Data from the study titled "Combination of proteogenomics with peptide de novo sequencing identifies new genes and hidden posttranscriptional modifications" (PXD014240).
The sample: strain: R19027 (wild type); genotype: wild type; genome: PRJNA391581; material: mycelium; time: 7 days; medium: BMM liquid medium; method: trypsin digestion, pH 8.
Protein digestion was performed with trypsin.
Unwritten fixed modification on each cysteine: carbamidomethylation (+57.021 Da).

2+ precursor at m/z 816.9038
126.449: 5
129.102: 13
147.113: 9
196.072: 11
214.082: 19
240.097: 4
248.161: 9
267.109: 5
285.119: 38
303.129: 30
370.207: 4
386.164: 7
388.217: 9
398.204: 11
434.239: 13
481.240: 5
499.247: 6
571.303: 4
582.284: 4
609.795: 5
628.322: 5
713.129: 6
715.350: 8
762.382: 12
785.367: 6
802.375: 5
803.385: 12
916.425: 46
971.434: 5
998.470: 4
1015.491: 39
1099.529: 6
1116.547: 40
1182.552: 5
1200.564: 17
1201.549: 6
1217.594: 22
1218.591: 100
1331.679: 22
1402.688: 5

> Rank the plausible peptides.
GSSALTTVNSSGHWTK
Confidence: confident

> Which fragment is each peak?
y1-18 129.102 | y1 147.113 | b3-18 214.082 | y2 248.161 | b4-18 285.119 | b4 303.129 | b5-18 398.204 | y3 434.239 | b6-18 499.247 | y4 571.303 | y5 628.322 | y6 715.350 | y7-17 785.367 | y7 802.375 | y8 916.425 | y9-17 998.470 | y9 1015.491 | y10-17 1099.529 | y10 1116.547 | b13-17 1182.552 | y11-17 1200.564 | y11 1217.594